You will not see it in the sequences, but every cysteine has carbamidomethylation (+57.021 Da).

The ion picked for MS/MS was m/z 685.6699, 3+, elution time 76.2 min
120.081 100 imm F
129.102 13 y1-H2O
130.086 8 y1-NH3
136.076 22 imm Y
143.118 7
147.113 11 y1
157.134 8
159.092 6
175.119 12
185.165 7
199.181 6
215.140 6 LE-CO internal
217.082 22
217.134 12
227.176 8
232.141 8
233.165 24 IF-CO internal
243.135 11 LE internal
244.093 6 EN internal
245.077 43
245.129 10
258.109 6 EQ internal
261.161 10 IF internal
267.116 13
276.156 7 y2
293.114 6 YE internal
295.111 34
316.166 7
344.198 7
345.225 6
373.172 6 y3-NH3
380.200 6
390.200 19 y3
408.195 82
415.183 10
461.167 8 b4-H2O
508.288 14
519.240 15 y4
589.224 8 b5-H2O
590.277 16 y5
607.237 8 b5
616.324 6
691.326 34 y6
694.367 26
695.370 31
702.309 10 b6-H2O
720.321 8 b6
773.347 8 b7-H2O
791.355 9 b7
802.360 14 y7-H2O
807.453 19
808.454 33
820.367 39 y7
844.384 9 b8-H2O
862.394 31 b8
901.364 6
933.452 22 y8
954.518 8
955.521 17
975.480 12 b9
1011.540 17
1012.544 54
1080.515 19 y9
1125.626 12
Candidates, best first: {"EGYEQIAAIFLETAENEK": 0.99}
Modified residues: none
Formula: C91H139N21O33
Theoretical neutral mass: 2053.9844 Da
Mass error: +1.7 ppm
Bonds covered: 13 of 17
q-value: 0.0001
Protein match: Rubrerythrin family protein (GQ588_04790, A0A857DHP0)
Protein's organism: Dehalobacter restrictus
Measured neutral mass: 2053.988 Da
Probable second peptide in the scan: DELGFLWYIGR (2+, m/z 684.85): y1 175.119, y2 232.141, b2 245.077, y3 345.225, b4 415.183, y4 508.288, y5 694.367, y6 807.453, y7 954.518, y8 1011.540

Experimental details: The sample derives from Dehalobacter restrictus. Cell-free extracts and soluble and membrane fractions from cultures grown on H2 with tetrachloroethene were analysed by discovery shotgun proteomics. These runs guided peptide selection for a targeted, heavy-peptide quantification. For digestion, trypsin was used. For these measurements the instrument was Orbitrap Exploris 480 and fragmentation was done by HCD.